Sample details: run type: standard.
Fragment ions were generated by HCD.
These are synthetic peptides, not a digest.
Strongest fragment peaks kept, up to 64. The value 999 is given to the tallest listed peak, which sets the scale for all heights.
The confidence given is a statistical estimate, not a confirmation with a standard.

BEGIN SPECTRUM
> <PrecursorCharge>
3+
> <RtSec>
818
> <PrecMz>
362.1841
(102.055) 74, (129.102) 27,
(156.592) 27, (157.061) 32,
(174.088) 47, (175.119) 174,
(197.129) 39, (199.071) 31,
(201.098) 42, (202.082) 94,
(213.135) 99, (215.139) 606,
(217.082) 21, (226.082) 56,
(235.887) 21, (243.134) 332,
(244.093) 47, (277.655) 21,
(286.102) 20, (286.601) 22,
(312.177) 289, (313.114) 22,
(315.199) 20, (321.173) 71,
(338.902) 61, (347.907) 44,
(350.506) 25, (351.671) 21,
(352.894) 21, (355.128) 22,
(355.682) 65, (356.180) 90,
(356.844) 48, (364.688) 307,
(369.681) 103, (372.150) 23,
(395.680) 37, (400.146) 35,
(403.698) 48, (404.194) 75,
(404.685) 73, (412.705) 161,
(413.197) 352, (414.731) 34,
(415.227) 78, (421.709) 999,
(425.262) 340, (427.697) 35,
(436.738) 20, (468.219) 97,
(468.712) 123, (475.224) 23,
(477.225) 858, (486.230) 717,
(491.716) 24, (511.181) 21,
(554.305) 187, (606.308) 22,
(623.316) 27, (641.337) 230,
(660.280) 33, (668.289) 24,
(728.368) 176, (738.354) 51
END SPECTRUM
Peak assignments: 421.71 y7^2+, 477.23 y8-H2O^2+, 486.23 y8^2+, 215.14 a2, 413.20 y7-NH3^2+, 425.26 y3, 243.13 b2, 364.69 y6^2+, 312.18 y2, 641.34 y5, 554.31 y4, 728.37 y6, 175.12 y1, 412.71 y7-H2O^2+, 213.14 y3^2+, 202.08 internal NS, 356.18 parent-H2O^3+, 102.06 immonium E, 321.17 y5^2+, 355.68 y6-H2O^2+, 226.08 internal EN-H2O, 174.09 internal NS-CO, 244.09 internal EN, 660.28 b6, 199.07 internal SE-H2O, 156.59 y2^2+, 217.08 internal SE, 277.66 y4^2+
Putative peptide: LENSSELHR
Reliability: 99%
Next best: none
Chemical formula: C44H73N15O17; Monoisotopic mass: 1083.5309 Da; Precursor mass error: -0.4 ppm; Share of listed intensity explained: 82%; Cleavages seen: 8 of 8